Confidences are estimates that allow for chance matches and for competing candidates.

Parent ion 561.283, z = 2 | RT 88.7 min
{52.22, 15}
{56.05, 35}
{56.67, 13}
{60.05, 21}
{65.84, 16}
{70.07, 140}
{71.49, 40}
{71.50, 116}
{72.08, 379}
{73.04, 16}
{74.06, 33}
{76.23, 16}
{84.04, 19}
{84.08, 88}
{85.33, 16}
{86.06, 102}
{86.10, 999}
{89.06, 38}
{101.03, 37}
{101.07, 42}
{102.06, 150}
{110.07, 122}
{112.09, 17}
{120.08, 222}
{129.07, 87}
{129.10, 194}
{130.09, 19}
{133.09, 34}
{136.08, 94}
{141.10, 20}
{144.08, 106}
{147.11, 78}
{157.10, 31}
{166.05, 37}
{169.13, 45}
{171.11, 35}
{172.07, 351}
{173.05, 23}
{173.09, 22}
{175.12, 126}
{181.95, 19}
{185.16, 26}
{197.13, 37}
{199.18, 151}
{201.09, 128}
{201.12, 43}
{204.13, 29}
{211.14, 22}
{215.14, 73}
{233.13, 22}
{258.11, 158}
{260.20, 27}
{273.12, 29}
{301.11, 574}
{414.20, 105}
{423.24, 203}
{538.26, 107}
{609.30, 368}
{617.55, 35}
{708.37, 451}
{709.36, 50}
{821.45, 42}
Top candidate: [Carbamyl]-GAEIVADTFR (confidence 0.85) / something else (confidence 0.15)
Mods: carbamylation on the N-terminus; Chemical formula: C48H76N14O17; Calculated monoisotopic mass: 1120.5513 Da; Bonds covered: 8 of 9; Protein: Putative hydrolase DDAH2 (DDAH2, O95865); Organism: Homo sapiens; Neutral mass: 1120.551 Da; Residues whose order the peaks leave open: T8-F9
Fragment matches:
V immonium 72.08
a1 73.04
T immonium 74.06
E-H2O immonium 84.04
L/I immonium 86.10
b1 101.03
E immonium 102.06
R-NH3 immonium 112.09
F immonium 120.08
a2 144.08
int. VA 171.11
b2 172.07
int. AE-CO 173.09
y1 175.12
int. AE 201.09
a3 273.12
b3 301.11
b4 414.20
y3 423.24
y4 538.26
y5 609.30
y6 708.37
y7 821.45

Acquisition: The sample was prepared from Homo sapiens. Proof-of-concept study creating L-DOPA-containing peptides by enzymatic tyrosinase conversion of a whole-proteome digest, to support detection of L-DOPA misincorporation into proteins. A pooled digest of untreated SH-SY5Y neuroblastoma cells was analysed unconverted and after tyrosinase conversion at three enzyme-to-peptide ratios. Sample conditions: strain: SH-SY5Y; material: cell lysate tryptic digest (pooled, untreated cells); treatment: tyrosinase conversion; dose: tyrosinase:peptide 2:1. The protease here was trypsin. Instrument of acquisition: Q Exactive.